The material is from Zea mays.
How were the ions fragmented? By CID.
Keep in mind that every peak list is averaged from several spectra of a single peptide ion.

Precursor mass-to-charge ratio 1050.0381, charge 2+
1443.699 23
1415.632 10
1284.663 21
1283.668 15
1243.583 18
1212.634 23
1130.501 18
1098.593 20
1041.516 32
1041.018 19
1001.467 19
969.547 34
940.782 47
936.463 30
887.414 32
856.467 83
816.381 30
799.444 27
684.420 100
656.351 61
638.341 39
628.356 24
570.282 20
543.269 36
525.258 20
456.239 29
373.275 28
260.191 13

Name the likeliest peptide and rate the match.
VQLDSIC(cam)ANELGDPDVILK (99%)

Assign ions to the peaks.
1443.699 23 y13+
1415.632 10 b13+
1284.663 21 y12+ isotope
1283.668 15 y12+
1243.583 18 b11+
1212.634 23 y11+
1130.501 18 b10+
1098.593 20 y10+
1041.516 32 precursor-NH3++
1041.018 19 precursor-H2O++
1001.467 19 b9+
969.547 34 y9+
940.782 47 n/a
936.463 30 y17++
887.414 32 b8+
856.467 83 y8+
816.381 30 b7+
799.444 27 y7+
684.420 100 y6+
656.351 61 b6+
638.341 39 b6-H2O+
628.356 24 a6+
570.282 20 n/a
543.269 36 b5+
525.258 20 b5-H2O+
456.239 29 b4+
373.275 28 y3+
260.191 13 y2+

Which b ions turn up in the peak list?
b4, b5, b6, b7, b8, b9, b10, b11 and b13.

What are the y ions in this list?
y2, y3, y6, y7, y8, y9, y10, y11, y12, y13 and y17.